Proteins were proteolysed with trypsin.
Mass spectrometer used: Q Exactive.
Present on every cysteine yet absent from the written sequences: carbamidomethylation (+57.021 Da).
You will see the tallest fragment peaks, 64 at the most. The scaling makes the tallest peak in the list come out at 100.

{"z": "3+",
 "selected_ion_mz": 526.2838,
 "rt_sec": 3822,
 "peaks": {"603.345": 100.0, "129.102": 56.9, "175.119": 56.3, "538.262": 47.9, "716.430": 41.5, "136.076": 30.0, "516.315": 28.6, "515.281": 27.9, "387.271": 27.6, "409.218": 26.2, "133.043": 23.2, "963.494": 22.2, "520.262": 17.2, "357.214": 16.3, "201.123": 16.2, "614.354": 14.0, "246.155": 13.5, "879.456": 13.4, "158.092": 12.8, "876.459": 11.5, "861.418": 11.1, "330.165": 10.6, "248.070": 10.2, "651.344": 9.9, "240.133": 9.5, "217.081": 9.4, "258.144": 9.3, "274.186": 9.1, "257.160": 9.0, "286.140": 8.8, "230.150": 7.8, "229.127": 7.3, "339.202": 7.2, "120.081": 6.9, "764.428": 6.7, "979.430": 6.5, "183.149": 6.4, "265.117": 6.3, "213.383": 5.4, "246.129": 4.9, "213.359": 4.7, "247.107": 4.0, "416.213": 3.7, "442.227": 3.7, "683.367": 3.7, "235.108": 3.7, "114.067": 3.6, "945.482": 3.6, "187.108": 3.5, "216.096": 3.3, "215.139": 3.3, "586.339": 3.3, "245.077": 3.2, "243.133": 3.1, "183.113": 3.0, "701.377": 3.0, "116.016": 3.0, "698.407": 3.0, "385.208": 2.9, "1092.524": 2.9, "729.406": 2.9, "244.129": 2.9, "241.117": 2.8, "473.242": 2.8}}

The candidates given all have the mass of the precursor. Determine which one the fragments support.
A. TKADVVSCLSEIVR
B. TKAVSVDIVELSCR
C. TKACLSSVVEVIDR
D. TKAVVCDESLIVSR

Result: A, TKADVVSCLSEIVR. The number of matched b and y ions is 15 for A, 4 for B, 2 for C and 2 for D.

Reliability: very high, 98%
Peak labels:
  175.119 y1
  274.186 y2
  387.271 y3
  516.315 y4
  603.345 y5
  716.430 y6
  876.459 y7
  963.494 y8
  230.150 b2
  416.213 b4
  515.281 b5
  258.144 b5 2+
  614.354 b6
  701.377 b7
  861.418 b8
  158.092 y1-NH3
  257.160 y2-NH3
  945.482 y8-H2O
  473.242 y8-H2O 2+
  683.367 b7-H2O
  183.113 LS-H2O internal
  187.108 VS internal
  201.123 LS internal
  215.139 EI-CO internal
  217.081 SE internal
  243.133 EI internal
  248.070 SC internal
  286.140 ADV internal
  330.165 LSE internal
  385.208 ADVV internal
  133.043 immonium C(cam)